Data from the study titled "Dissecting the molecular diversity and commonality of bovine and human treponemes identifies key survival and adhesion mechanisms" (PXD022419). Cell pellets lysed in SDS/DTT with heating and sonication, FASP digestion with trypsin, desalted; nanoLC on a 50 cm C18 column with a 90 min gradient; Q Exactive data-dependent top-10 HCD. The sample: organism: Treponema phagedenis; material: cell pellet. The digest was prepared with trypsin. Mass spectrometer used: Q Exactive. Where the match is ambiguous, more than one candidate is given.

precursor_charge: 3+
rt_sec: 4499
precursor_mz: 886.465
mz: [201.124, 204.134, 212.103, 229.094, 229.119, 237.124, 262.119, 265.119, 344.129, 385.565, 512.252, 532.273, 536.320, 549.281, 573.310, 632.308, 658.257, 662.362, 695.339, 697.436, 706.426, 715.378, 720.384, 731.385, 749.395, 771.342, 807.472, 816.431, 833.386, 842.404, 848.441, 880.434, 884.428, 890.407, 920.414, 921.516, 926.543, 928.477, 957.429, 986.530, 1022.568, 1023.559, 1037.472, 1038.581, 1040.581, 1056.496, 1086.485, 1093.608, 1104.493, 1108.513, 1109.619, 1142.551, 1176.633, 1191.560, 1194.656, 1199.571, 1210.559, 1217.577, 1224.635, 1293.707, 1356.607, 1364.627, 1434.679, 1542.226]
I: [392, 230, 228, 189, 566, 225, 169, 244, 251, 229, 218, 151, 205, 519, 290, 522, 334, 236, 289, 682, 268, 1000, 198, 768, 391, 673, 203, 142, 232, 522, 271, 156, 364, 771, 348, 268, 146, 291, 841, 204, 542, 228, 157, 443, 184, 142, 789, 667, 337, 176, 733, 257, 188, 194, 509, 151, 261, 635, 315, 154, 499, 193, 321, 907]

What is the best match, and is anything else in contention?
DLEVHPDNPSIFVTATNTAVFLTR (probable)

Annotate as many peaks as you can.
mz,ion
1086.49,b10-H2O
1093.61,y10
1217.58,b11
229.12,b2
1022.57,y9
1194.66,y11
201.12,a2
920.41,b8
1104.49,b10
706.43,y6
921.52,y8
536.32,y4
807.47,y7
1364.63,b12
1176.63,y11-H2O
1293.71,y12
1199.57,b11-H2O

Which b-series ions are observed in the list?
b2, b8, b10, b11 and b12.